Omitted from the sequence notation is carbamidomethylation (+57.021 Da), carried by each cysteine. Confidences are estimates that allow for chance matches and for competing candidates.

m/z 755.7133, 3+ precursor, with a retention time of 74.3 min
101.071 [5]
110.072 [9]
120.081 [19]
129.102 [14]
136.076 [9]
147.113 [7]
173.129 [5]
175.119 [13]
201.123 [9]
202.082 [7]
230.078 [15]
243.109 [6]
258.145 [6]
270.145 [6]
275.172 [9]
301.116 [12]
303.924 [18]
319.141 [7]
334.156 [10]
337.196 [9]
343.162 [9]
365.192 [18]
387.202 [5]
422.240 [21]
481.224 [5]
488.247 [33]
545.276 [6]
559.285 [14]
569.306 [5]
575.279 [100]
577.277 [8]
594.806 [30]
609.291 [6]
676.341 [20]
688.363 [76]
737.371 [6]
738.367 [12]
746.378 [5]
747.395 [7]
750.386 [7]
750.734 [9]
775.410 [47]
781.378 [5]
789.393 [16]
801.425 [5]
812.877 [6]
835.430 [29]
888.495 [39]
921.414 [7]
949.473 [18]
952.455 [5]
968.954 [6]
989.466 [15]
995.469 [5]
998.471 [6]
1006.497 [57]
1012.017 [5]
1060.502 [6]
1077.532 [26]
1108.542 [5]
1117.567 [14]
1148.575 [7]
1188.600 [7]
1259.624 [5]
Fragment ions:
immonium H: 110.072
immonium F: 120.081
internal-IS-28: 173.129
y1: 175.119
internal-IS: 201.123
internal-NN[Deamidated]-28: 202.082
internal-NN[Deamidated]: 230.078
internal-AGN: 243.109
internal-NN[Deamidated]A: 301.116
internal-GNF: 319.141
a4: 337.196
internal-INN[Deamidated]: 343.162
b4: 365.192
y4: 488.247
b11^2+: 559.285
y5: 575.279
b6: 577.277
b12^2+: 594.806
b7: 676.341
y6: 688.363
b8: 775.410
b16^2+: 789.393
y7: 835.430
b9: 888.495
y8: 949.473
y9-17: 989.466
y9: 1006.497
y10-17: 1060.502
y10: 1077.532
b11: 1117.567
y11: 1148.575
b12: 1188.600
Putative peptide: VAGHPDVVINN[Deamidated]AAGNFISPSER (tentative); or VAGHPDVVIN[Deamidated]NAAGNFISPSER (doubtful)
The doubt is over which residue is modified.
Protein's organism: Mus musculus

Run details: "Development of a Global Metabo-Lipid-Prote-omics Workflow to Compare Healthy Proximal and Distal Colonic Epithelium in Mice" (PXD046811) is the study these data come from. Derived from Mus musculus. Sample conditions: genotype: wild type; health: healthy. Enzyme used for proteolysis: trypsin. Spectra were acquired by HCD fragmentation; the instrument was Q Exactive HF-X.